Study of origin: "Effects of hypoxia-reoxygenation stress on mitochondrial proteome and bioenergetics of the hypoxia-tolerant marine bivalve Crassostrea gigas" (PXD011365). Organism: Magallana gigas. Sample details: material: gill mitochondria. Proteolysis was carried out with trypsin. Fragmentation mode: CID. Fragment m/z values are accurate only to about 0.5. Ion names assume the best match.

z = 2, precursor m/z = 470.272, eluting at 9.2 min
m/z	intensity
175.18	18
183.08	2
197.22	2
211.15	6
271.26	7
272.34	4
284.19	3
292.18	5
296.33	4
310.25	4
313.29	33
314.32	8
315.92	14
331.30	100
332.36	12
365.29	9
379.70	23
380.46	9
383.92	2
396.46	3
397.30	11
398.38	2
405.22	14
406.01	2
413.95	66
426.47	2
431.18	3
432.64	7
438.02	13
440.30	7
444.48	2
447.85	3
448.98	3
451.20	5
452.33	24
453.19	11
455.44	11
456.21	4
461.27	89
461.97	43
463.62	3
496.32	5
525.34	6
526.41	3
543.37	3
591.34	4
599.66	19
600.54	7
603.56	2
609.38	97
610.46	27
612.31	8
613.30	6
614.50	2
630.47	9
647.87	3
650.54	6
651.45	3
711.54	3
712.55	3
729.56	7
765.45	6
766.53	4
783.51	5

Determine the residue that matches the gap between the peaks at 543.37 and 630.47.
Gap 87.10: serine (S), residue mass 87.03.

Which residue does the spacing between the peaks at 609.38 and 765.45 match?
The difference is 156.07, which corresponds to arginine (R), residue mass 156.10.

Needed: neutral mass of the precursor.
Computed: 938.529 Da. Method: (m/z − 1.00728) × 2.

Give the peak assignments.
175.18 is y1, 211.15 is b2, 292.18 is b3-H2O, 310.25 is b3, 313.29 is y2-H2O, 315.92 is y5^2, 331.30 is y2, 365.29 is y6^2, 397.30 is b4, 398.38 is b4+i, 413.95 is y7^2, 461.27 is precursor-H2O^2, 525.34 is y4-H2O, 543.37 is y4, 591.34 is b6-H2O, 609.38 is b6, 610.46 is b6+i, 630.47 is y5, 765.45 is b7, 766.53 is b7+i

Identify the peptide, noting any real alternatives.
IPVSPDRR
Confidence: very strong, 99%
Next best: nothing close